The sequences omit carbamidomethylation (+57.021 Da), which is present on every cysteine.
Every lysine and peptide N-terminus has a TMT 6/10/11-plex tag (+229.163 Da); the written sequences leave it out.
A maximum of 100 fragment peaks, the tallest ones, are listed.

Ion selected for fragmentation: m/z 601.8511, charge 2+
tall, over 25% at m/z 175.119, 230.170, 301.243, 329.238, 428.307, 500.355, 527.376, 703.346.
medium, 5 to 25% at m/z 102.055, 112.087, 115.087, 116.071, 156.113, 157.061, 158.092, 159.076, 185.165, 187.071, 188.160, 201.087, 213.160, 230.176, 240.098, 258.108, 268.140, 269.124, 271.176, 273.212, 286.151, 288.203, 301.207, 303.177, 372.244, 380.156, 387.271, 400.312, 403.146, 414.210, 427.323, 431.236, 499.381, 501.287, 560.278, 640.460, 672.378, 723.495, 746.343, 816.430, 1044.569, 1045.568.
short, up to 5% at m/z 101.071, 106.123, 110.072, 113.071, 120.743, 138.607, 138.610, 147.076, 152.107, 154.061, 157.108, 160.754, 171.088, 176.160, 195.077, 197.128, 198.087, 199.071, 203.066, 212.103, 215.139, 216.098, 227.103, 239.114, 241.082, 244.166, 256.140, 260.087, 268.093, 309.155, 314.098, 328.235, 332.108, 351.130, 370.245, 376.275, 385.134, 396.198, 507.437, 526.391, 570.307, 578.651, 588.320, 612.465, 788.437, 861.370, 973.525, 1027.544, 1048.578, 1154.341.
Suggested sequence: AAESDIVLR
Certainty: near certain, 99%
Elemental formula: C49[13C]4H92N13[15N]O17 | Calculated monoisotopic mass: 1201.6869 Da | Precursor mass error: +0.6 ppm | Measured neutral mass: 1201.688 Da | Order taken from the database: none
What each peak is:
102.06,Imm-E
112.09,Imm-R-NH3
157.11,y(1)-H2O
158.09,y(1)-NH3
175.12,y(1)
230.17,whole tag
271.18,y(2)-NH3
273.21,a(1)
288.20,y(2)
301.21,b(1)
314.10,internal-ESD-H2O
332.11,internal-ESD
370.25,y(3)-NH3
372.24,b(2)
387.27,y(3)
403.15,internal-AESD
500.36,y(4)
501.29,b(3)
570.31,b(4)-H2O
588.32,b(4)
703.35,b(5)
788.44,a(6)
816.43,b(6)

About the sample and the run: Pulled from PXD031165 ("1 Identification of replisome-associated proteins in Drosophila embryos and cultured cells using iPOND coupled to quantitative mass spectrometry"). The sample analysed here came from Drosophila melanogaster. Experimental condition: material: whole embryos; time: 3-5 h after egg laying (post-MZT); extract: iPOND streptavidin pull-down of EdU-labelled nascent chromatin; multiplexed conditions: EdU pulse and thymidine chase replicates. Proteolysis was carried out with trypsin. Fragmentation technique: HCD.